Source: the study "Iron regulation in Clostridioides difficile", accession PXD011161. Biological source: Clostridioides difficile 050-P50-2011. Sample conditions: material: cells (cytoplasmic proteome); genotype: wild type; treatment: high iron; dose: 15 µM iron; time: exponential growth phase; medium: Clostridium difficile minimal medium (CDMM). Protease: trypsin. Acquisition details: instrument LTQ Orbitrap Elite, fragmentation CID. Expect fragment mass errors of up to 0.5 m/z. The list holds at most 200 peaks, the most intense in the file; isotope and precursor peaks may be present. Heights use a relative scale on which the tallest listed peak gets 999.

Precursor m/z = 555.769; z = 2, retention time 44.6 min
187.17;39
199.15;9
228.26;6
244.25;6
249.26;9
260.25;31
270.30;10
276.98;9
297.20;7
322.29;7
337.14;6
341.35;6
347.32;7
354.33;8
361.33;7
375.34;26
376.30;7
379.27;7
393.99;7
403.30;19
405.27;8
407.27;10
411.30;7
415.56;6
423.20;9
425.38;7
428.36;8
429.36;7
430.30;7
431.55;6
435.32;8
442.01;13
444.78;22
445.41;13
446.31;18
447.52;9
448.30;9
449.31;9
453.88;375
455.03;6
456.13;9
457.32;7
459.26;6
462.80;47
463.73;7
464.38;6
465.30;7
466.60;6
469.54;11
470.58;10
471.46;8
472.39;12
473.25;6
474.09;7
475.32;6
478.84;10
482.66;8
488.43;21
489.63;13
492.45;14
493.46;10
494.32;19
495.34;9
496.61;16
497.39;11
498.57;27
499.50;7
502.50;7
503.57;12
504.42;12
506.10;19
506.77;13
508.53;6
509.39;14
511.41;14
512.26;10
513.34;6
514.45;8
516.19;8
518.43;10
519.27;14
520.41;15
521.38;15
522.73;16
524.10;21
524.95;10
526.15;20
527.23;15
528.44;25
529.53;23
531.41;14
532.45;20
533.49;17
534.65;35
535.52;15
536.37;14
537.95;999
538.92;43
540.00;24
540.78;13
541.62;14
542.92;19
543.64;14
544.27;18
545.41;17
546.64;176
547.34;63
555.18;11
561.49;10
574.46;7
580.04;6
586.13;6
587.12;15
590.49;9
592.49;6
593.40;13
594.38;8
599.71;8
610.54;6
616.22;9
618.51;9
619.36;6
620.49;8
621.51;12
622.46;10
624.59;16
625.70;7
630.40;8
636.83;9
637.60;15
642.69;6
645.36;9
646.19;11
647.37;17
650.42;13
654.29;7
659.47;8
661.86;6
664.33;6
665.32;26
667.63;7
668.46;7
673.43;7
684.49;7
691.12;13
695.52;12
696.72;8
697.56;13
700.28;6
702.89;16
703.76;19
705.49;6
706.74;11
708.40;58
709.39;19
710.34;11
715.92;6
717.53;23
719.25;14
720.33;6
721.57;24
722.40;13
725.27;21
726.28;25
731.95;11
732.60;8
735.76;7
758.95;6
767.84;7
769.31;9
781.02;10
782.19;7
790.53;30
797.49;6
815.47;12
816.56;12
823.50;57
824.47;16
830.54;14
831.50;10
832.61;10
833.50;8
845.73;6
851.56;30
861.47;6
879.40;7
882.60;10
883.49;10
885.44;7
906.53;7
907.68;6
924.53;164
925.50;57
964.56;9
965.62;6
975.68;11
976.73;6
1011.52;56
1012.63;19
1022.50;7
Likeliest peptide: VSTDFDADLK (99%)
Mods: none
Molecular formula: C48H75N11O19
Calculated monoisotopic mass: 1109.5241 Da
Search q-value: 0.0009
Annotation: 187.17 (b(2)) | 453.88 (y(8)-H2O++) | 462.80 (y(8)++) | 532.45 (b(5)-H2O) | 546.64 (p-H2O++) | 665.32 (b(6)) | 924.53 (y(8)) | 925.50 (y(8) M+1) | 1011.52 (y(9)) | 1012.63 (y(9) M+1)